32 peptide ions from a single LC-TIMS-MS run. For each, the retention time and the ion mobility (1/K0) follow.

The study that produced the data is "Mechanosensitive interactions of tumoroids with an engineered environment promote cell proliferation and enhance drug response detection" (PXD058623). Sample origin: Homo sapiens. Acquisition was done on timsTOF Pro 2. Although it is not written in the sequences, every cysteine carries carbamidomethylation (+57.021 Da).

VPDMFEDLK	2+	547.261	31.8	0.848
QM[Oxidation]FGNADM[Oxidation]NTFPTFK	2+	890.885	29.0	1.065
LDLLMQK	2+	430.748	26.6	0.758
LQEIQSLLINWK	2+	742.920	39.8	1.035
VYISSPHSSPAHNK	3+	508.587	7.4	0.796
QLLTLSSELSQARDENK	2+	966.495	27.7	1.168
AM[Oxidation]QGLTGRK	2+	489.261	5.1	0.798
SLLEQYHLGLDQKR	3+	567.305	26.3	0.838
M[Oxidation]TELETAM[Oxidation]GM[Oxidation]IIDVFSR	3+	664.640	38.6	0.910
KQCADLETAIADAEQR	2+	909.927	25.2	1.076
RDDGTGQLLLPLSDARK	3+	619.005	26.6	0.903
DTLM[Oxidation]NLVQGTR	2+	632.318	27.2	0.896
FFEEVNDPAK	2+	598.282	20.7	0.859
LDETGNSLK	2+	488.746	9.5	0.792
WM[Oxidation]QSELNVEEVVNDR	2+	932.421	31.4	1.085
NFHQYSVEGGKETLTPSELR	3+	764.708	20.8	0.996
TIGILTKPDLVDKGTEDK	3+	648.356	23.3	0.888
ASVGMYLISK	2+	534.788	28.5	0.827
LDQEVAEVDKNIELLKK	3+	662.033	28.4	0.908
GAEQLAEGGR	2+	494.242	9.3	0.784
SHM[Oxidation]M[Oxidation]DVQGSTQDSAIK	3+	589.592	7.6	0.804
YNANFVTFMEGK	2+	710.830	34.8	0.958
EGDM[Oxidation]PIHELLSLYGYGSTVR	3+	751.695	38.8	0.971
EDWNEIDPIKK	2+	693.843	24.3	0.925
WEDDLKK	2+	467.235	10.5	0.775
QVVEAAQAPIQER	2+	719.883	15.4	0.961
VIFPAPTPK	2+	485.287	23.8	0.791
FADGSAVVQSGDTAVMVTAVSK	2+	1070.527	31.3	1.192
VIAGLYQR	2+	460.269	18.0	0.792
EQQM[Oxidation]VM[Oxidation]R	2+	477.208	4.8	0.775
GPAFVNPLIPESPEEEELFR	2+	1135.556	41.6	1.223
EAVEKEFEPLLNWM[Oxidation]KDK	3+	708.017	32.8	0.938